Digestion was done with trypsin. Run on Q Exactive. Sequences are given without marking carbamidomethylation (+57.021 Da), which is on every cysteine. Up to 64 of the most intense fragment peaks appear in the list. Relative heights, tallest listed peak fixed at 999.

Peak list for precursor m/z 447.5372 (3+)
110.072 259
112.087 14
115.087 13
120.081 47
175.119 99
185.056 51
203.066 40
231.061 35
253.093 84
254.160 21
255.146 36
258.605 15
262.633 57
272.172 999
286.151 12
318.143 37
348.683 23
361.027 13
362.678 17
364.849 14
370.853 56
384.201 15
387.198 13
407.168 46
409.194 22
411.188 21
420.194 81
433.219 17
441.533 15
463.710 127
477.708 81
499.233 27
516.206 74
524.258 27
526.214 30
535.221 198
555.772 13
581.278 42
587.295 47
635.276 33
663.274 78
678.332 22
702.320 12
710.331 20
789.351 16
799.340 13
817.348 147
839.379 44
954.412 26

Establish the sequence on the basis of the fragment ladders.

The precursor appears at m/z 447.5372 with charge 3+; its neutral mass is 1339.590 Da.

Take water plus a proton (19.018) as the start and read the y series from the C-terminus:
y1 175.119: +156.101 = R
y2 272.172: +97.053 = P
y3 387.198: +115.026 = D
y4 524.258: +137.060 = H
y5 581.278: +57.020 = G
y6 678.332: +97.054 = P
From the last y ion up to MH+: 662.27 = an unresolved gap

Reading the b ions from the N-terminus, with a proton (1.007) as the start:
b2 231.061: +230.054 = possibly D + D
b4 516.206: +285.145 = possibly E + R, or V + W
b5 663.274: +147.068 = F
b7 817.348: +154.074 = possibly G + P
b8 954.412: +137.064 = H
Last b ion to MH+ minus water: 368.17 = an unresolved gap

Reading, N- to C-terminus: [230.054][285.145]FPGHDPR (unresolved stretches are given as masses).

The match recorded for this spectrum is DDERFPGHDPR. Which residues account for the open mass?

DD accounts for the 230.054 gap (calc. 230.054).
ER accounts for the 285.145 gap (calc. 285.144).
Whole peptide: calculated 1339.591 Da, measured 1339.590.

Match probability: 99%
Fragment annotation:
imm(H): 110.072
imm(R-NH3): 112.087
imm(F): 120.081
y1: 175.119
a2: 203.066
b2: 231.061
HD internal: 253.093
y2-H2O: 254.160
y2-NH3: 255.146
b4^2+: 258.605
y4^2+: 262.633
y2: 272.172
ER internal: 286.151
y9^3+: 370.853
y3: 387.198
PGHD internal: 407.168
y10^3+: 409.194
ERF internal: 433.219
p-H2O^3+: 441.533
b8^2+: 477.708
b4: 516.206
y4: 524.258
b9-H2O^2+: 526.214
b9^2+: 535.221
y9^2+: 555.772
y5: 581.278
a5: 635.276
b5: 663.274
y6: 678.332
a7: 789.351
b7-H2O: 799.340
b7: 817.348
b8: 954.412